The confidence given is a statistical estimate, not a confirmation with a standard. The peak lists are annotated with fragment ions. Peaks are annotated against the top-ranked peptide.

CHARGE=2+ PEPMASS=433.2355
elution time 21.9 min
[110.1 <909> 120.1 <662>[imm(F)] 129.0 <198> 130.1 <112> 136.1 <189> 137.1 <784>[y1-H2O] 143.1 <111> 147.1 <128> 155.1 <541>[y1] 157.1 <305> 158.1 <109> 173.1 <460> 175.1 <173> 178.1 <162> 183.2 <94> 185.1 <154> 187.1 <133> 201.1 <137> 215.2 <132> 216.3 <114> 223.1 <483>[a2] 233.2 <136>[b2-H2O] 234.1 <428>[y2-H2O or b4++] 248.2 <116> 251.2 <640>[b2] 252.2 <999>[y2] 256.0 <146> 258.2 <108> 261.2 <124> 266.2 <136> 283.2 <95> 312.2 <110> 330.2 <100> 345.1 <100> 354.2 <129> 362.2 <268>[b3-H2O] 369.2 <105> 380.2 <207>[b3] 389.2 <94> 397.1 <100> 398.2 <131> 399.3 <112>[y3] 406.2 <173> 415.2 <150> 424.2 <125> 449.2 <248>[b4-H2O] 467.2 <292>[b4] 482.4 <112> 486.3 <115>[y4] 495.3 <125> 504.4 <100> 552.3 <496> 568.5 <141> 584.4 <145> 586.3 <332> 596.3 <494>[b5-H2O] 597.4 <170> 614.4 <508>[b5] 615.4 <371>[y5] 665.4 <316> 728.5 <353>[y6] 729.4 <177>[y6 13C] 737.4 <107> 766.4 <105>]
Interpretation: HLESFPK(+8) (0.99)
Modifications: a heavy SILAC label on K7
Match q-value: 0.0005
Source protein: Small ribosomal subunit protein mS31 (MRPS31, Q92665)

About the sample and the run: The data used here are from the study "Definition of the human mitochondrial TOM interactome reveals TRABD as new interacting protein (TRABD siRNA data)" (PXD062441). Sampled organism(s): Homo sapiens. Recorded for this sample: strain: HEK293 Flp-In T-REx; material: whole cell lysate; medium: SILAC DMEM high glucose with 10% dialyzed FBS; time: 72 h after siRNA transfection; silac mix: TRABD siRNA versus non-targeting siRNA. The proteins were cleaved with trypsin. Acquisition details: instrument Orbitrap Ascend, fragmentation HCD. Low-resolution MS/MS; allow 0.5 m/z on fragment masses.